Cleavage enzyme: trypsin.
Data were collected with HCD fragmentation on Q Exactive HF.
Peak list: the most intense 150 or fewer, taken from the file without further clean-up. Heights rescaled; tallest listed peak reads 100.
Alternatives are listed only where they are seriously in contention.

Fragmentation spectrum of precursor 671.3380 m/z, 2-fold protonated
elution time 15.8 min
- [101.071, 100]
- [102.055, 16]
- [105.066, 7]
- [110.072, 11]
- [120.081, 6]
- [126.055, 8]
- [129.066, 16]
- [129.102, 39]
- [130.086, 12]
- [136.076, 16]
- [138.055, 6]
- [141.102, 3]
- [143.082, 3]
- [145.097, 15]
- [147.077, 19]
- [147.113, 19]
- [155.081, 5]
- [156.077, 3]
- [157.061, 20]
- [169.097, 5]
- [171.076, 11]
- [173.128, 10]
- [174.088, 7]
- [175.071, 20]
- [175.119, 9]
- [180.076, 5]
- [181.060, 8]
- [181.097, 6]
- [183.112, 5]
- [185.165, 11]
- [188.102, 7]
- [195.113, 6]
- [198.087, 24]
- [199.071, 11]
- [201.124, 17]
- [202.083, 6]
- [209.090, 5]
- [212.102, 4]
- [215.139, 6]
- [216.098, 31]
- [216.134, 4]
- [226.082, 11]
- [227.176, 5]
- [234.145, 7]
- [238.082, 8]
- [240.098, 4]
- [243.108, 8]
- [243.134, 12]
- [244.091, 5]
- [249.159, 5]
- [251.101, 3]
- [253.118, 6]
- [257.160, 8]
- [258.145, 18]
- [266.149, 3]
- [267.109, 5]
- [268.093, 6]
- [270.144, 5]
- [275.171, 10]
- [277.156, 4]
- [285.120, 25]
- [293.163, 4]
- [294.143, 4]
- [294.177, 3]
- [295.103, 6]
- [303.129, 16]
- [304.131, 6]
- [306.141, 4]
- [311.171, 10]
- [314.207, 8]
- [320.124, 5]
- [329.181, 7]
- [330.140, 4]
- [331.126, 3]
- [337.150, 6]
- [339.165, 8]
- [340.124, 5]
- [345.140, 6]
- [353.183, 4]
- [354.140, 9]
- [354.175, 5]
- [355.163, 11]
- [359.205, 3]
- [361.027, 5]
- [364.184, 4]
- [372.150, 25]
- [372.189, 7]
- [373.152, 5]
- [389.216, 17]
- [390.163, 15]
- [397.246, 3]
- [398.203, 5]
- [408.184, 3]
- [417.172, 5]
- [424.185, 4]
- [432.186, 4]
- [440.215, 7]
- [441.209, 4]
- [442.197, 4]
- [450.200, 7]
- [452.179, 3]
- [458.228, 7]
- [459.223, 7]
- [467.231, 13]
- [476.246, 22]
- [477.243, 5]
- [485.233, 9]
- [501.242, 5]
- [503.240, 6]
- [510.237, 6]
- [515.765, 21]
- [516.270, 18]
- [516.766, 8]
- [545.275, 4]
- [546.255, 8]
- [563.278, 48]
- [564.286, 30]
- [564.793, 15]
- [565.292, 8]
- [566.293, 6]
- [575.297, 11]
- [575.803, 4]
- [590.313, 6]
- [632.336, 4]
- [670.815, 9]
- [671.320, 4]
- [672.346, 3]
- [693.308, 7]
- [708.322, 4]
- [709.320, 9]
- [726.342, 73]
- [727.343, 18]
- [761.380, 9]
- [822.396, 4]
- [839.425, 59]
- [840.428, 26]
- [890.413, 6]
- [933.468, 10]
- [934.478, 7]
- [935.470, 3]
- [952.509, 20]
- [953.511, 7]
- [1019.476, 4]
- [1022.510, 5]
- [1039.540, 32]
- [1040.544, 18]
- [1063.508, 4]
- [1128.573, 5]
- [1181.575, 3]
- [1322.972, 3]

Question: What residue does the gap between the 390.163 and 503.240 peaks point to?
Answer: Observed difference: 113.077. Matching residue: leucine or isoleucine (L/I). Residue mass: 113.084.

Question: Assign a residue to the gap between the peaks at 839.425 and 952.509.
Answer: The residue matching the gap of 113.084 is leucine or isoleucine (L/I), residue mass 113.084.

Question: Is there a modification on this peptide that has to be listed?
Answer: The answer is no.

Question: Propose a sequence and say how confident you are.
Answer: SSQSLLYSSNQK (99%)

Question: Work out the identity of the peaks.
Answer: immonium Q 101.07; y1-H2O 129.10; y1-NH3 130.09; immonium Y 136.08; a2 147.08; y1 147.11; b2-H2O 157.06; internal SL-CO 173.13; internal SN-CO 174.09; b2 175.07; internal SL-H2O 183.11; internal SQ-CO 188.10; internal SQ-H2O 198.09; internal SL 201.12; internal SN 202.08; internal SQ 216.10; internal LL 227.18; internal NQ 243.11; internal LY-CO 249.16; internal YS 251.10; y2-H2O 257.16; y2-NH3 258.15; y2 275.17; internal LY 277.16; b3-H2O 285.12; b3 303.13; b3 13C 304.13; internal QSL-H2O 311.17; internal SLL 314.21; internal QSL 329.18; internal SNQ 330.14; y6-NH3++ 355.16; internal LYS 364.18; b4-H2O 372.15; y3-NH3 372.19; b4-H2O 13C 373.15; y3 389.22; b4 390.16; internal SSNQ 417.17; internal YSSN 452.18; y4-NH3 459.22; y4 476.25; b5-H2O 485.23; b5 503.24; y5-NH3 546.26; y5 563.28; y5 13C 564.29; y5 13C2 565.29; y10-H2O++ 575.30; y10-H2O++ 13C 575.80; y6-NH3 709.32; y6 726.34; y6 13C 727.34; b7-H2O 761.38; y7-NH3 822.40; y7 839.43; y7 13C 840.43; y8 952.51; y8 13C 953.51; y9-NH3 1022.51; y9 1039.54; y9 13C 1040.54

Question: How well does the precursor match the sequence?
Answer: The theoretical m/z is 671.3359, which gives an error of +3.2 ppm.

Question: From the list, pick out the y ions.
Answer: y1, y2, y3, y4, y5, y6, y7, y8 and y9.

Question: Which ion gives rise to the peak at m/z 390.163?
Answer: That peak, m/z 390.163, is b4: the first 4 residues (SSQS), charge 1+.